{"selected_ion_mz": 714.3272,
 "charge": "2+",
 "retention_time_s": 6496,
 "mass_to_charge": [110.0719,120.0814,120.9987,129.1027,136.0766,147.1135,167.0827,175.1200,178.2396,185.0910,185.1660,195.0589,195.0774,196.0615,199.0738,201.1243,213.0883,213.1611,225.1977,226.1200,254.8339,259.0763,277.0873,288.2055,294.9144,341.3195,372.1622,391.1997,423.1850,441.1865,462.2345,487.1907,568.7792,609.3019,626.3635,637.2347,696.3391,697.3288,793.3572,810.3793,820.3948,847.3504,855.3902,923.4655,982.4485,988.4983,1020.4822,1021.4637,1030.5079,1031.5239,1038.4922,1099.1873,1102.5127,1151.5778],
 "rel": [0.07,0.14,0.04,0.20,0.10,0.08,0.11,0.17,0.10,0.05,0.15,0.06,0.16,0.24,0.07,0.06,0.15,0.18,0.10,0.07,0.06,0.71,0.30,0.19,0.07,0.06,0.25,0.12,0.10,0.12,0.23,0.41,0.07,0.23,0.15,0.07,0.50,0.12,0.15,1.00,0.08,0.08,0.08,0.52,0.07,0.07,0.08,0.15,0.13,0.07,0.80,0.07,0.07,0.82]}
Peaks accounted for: 120.0814 -> Imm-F, 175.1200 -> y1, 213.0883 -> b2-64, 259.0763 -> b2-18, 277.0873 -> b2, 372.1622 -> b3-18, 391.1997 -> y3, 462.2345 -> y4, 487.1907 -> b4-18, 609.3019 -> y5, 696.3391 -> y6, 793.3572 -> y7-17, 810.3793 -> y7, 923.4655 -> y8, 1020.4822 -> y9-18, 1021.4637 -> y9-17, 1038.4922 -> y9, 1151.5778 -> y10
Peptide candidates:
  EM(ox)LDLNSFASER, confident
Calculated monoisotopic mass: 1426.6398 Da
Precursor mass error: +0.0 ppm
Matched intensity: 65%
Cleavages seen: 9 of 11
From protein: PAT complex subunit CCDC47 (ccdc-47, Q23382)
Position in protein: 244-255

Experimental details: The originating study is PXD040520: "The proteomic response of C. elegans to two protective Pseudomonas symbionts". Biological source: Caenorhabditis elegans. The study asks how two protective Pseudomonas isolates from the natural C. elegans microbiota change the host proteome. Wild-type worms were raised on peptone-free medium plates with lawns of P. lurida MYb11, P. fluorescens MYb115 or the control E. coli OP50, and were harvested as young adults, with four biological replicates per diet. Recorded for this sample: material: whole body; genotype: wild type; treatment: Pseudomonas lurida MYb11; time: 12 h post L4 (young adult); medium: peptone-free medium plates. The digesting enzyme was trypsin. Fragmentation was carried out by HCD, with Orbitrap Fusion Lumos as the instrument.